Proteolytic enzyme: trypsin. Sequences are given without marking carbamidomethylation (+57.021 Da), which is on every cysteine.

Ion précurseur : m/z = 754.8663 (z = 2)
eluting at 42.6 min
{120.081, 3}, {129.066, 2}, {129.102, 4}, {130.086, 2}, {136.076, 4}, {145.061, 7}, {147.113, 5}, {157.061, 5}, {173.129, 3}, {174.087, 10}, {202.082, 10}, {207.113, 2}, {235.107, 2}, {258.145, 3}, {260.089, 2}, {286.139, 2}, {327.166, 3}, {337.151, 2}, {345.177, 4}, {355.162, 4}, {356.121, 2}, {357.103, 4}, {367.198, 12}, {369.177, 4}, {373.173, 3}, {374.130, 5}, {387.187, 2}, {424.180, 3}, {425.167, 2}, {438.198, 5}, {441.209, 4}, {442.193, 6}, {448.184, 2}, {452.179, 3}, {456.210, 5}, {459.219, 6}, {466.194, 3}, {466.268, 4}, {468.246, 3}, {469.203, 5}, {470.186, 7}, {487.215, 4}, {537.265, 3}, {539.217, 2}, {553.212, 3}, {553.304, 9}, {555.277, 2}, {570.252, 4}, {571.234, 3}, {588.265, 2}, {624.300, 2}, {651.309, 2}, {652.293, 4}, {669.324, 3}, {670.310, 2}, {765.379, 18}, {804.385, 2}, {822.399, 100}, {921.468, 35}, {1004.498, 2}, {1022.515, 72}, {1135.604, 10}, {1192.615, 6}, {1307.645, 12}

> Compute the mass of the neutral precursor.
The m/z less the proton mass (1.00728), all multiplied by 2, is 1507.718 Da.

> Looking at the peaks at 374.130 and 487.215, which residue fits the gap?
gap=113.085; residue=leucine or isoleucine (L/I); residue mass=113.084

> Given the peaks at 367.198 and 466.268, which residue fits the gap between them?
The gap is 99.070, which matches valine (V), residue mass 99.068.

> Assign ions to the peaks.
y(1) +K 147.11
y(3) +GY 367.20
y(4) +V 466.27
y(5) +S 553.30
y(7) +PD 765.38
y(8) +G 822.40
y(9) +V 921.47
y(10) +T 1022.52
y(11) +I 1135.60
y(12) +G 1192.62
y(13) +N(deam) 1307.65
b(2) +NS 202.08
b(4) +N(deam)G 374.13
b(5) +I 487.22
b(6) +T 588.27
y(1)-H2O 129.10
y(1)-NH3 130.09
y(8)-H2O 804.39
y(10)-H2O 1004.50
b(4)-H2O 356.12
b(4)-NH3 357.10
b(5)-H2O 469.20
b(5)-NH3 470.19
b(6)-H2O 570.25
b(6)-NH3 571.23
b(7)-H2O 669.32
b(7)-NH3 670.31
a(2) 174.09
a(5) 459.22
int TVG 258.15
int SN(deam)G 260.09
int N(deam)GI 286.14
int VGPD 369.18
int SN(deam)GI 373.17
int N(deam)GIT 387.19
int PDSVG 456.21
immonium Y 136.08

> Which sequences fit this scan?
{"NSN(deam)GITVGPDSVGYK": "99%"}

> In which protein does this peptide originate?
Hydantoinase (SMACR_01476, A0A8S8ZRW5), residues 360 to 374.